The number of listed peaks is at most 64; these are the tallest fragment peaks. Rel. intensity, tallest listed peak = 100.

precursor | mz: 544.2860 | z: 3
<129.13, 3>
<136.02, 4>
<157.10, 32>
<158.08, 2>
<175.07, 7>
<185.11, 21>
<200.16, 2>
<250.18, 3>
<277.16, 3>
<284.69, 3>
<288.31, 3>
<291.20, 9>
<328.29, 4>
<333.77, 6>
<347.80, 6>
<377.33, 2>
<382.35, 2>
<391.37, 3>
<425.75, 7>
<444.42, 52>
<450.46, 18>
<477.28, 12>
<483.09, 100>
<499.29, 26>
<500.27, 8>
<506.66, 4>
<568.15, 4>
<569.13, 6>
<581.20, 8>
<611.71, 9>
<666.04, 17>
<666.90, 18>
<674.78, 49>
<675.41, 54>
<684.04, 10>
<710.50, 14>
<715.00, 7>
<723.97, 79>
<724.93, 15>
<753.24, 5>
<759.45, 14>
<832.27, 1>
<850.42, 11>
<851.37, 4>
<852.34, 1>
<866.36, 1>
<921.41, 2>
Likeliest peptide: IAPQRAQISS[Phospho]PNLR, 98%
Elemental formula: C66H116N23O23P; Theoretical neutral mass: 1629.8352 Da; Error: +0.6 ppm; Intensity explained: 65%; Bonds covered: 10 of 13; Protein: SH3 and PX domain-containing protein 2A (SH3PXD2A, Q5TCZ1); Residues: 412-425; Precursor neutral mass: 1629.836 Da; Stretches of unproven order: R5-Q7, P11-N12
Peaks accounted for: 175.07: y1, 288.31: y2, 499.29: y4, 250.18: y4^2+, 666.04: y5, 333.77: y5^2+, 753.24: y6, 866.36: y7, 611.71: y10^2+, 675.41: y11^2+, 723.97: y12^2+, 759.45: y13^2+, 506.66: y13^3+, 185.11: b2, 568.15: y5-H3PO4, 284.69: y5-H3PO4^2+, 328.29: y6-H3PO4^2+, 715.00: y12-H2O^2+, 710.50: y13-H3PO4^2+, 157.10: a2 or y1-H2O, 450.46: y12-H3PO4^3+ or y11^3+, 483.09: y12^3+ or b9^2+, 500.27: y4 M+1

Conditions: The origin of the sample is Homo sapiens. Experimental condition: strain: MDA-MB-231; material: cell lysate; treatment: plated on fibrillar type I collagen; time: 90 min on collagen; extract: anti-GFP immunoprecipitation (GFP-Trap), on-bead digest. Protein digestion was performed with trypsin. The instrument was Orbitrap Fusion, and the fragmentation method was HCD. MS2 resolution: low (0.5 m/z tolerance).